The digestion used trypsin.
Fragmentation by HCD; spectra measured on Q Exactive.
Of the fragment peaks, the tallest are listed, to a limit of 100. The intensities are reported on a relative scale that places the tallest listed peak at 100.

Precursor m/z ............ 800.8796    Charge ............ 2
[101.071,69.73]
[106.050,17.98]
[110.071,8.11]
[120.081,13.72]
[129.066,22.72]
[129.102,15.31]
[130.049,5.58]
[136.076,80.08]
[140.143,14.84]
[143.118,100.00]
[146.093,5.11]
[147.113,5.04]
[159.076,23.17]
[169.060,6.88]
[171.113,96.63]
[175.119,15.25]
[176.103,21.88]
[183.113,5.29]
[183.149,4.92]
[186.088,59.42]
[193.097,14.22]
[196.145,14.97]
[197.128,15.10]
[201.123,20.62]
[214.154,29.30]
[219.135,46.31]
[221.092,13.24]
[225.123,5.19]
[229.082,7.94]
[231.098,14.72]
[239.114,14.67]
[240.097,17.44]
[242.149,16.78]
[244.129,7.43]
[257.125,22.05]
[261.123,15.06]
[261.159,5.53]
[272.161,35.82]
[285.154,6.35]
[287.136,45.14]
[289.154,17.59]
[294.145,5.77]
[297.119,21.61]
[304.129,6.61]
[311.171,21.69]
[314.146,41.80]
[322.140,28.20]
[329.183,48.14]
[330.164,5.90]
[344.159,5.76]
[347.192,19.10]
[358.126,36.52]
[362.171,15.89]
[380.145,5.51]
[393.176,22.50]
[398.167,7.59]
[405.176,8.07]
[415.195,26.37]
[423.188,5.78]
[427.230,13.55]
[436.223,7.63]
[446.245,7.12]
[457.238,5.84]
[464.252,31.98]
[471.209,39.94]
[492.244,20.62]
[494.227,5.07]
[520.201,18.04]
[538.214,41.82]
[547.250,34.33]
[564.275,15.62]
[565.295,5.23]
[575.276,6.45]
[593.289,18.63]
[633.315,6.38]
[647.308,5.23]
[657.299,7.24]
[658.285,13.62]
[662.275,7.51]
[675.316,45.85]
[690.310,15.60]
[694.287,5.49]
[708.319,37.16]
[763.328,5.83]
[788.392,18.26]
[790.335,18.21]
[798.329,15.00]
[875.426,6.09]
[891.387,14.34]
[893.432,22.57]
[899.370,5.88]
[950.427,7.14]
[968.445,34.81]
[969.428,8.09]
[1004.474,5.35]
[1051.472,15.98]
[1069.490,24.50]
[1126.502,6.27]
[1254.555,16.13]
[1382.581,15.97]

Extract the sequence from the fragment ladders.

Precursor m/z 800.8796, charge 2+, neutral mass 1599.745 Da.

Take water plus a proton (19.018) as the start and read the y series from the C-terminus:
y1 106.050: +87.032 = S
y2 219.135: +113.085 = L/I
y3 347.192: +128.057 = Q
y 633.315: +286.123 = a gap, not read here
y 893.432: +260.117 = a gap that fits L/I + M(+15.99), or P + Y (order open)
End of the y ladder to MH+: 707.32 = a gap, not read here

b series | from N-terminus | start H+ (1.007):
b2 171.113: +170.106 = a gap that fits A + V, or G + L/I (order open)
b3 272.161: +101.048 = T
b4 329.183: +57.022 = G
b5 492.244: +163.061 = Y
b6 593.289: +101.045 = T
b7 708.319: +115.030 = D
b9 968.445: +260.126 = a gap that fits L/I + M(+15.99), or P + Y (order open)
b10 1069.490: +101.045 = T
b11 1126.502: +57.012 = G
b12 1254.555: +128.053 = Q
MH+ - H2O - last b ion: 328.19 = a gap, not read here

That gives (170.106 Da)TGYTD(260.126 Da)TGQQLS; these steps do not settle the rest. Each L may be isoleucine.

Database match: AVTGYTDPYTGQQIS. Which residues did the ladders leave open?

The gap of 170.106 is AV, calculated 170.106.
The gap of 260.126 is PY, calculated 260.116.
Calculated mass 1599.742 Da; observed 1599.745 Da.

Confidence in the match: 0.99
Labelled peaks:
- a2, 143.118
- b2, 171.113
- immonium Y, 136.076
- immonium Q, 101.071
- b4, 329.183
- y2, 219.135
- int TGQ, 287.136
- int GQQ, 314.146
- b7, 708.319
- b3, 272.161
- b9, 968.445
- int PYTGQ, 547.250
- a5, 464.252
- int TGY, 322.140
- int TGQQ, 415.195
- b10, 1069.490
- y8, 893.432
- b4-H2O, 311.171
- y2-H2O, 201.123
- b5, 492.244
- y3, 347.192
- b6, 593.289
- y1, 106.050
- b12, 1254.555
- b10-H2O, 1051.472
- int PYT, 362.171
- b7-H2O, 690.310
- int GQQI, 427.230
- b9-H2O, 950.427
- int TGY-H2O, 304.129
- b6-H2O, 575.276
- y6, 633.315
- b11, 1126.502
- y8-H2O, 875.426
- y3-NH3, 330.164
- y4-H2O, 457.238
- int TGYT, 423.188
- int PYT-H2O, 344.159
- int YTD, 380.145
- a6, 565.295